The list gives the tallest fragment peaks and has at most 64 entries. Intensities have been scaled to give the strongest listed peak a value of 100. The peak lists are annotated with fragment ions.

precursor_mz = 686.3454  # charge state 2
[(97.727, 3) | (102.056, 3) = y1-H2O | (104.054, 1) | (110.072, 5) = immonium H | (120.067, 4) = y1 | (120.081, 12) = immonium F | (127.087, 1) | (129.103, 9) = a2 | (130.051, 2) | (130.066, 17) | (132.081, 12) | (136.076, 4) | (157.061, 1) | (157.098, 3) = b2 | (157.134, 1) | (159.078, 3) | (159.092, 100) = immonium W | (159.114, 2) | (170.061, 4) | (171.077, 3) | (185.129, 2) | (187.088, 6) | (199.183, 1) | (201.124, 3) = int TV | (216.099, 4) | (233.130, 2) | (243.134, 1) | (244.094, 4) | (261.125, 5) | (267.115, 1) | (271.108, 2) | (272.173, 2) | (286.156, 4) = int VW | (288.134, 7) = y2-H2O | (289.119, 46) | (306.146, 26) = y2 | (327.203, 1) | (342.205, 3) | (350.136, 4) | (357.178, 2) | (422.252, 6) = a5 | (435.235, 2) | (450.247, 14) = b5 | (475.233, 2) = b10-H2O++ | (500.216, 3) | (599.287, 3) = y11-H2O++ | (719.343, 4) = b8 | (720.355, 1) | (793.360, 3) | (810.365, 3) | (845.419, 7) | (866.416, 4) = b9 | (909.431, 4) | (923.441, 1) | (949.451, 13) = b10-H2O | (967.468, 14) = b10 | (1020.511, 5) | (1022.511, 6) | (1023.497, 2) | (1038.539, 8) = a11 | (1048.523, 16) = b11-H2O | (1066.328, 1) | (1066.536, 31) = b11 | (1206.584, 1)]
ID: GVVGHPGDFTVWT
Confidence: 99%
Other candidates: nothing close
Modifications: none; Elemental formula: C64H90N16O18; Mass error: +10.5 ppm; Matched intensity: 62%; Backbone bonds with an ion: 7 of 12; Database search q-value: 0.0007; Taxon: Nematostella vectensis; Precursor neutral mass: 1370.676 Da; Stretches of unproven order: G1-V2, V3-H5, P6-D8

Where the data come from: Taxon: Nematostella vectensis. The peptides result from digestion with trypsin. Instrument: Q Exactive, HCD.